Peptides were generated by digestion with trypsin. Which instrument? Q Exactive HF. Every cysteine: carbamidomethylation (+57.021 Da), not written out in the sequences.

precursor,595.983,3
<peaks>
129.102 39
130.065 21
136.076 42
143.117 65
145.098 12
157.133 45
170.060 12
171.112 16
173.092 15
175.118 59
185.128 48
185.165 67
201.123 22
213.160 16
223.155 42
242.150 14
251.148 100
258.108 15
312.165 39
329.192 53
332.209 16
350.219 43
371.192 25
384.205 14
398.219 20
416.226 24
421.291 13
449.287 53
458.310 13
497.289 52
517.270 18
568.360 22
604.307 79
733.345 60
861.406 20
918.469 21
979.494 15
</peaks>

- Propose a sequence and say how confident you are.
  - IAADIVTAGLQESTSPGR: 99%

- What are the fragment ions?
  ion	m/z
a2	157.133
y1	175.118
b2	185.128
int(AGL)	242.150
int(AAD)	258.108
y3-NH3	312.165
y3	329.192
b4	371.192
y4-H2O	398.219
y4	416.226
y5	517.270
y6	604.307
y7	733.345
y8	861.406

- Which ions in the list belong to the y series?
  y1, y3, y4, y5, y6, y7 and y8.

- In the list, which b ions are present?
  b2 and b4.

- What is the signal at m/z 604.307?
  That's y6 at m/z 604.307, in other words the last 6 residues (STSPGR), charge 1+.

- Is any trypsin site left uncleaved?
  None were missed.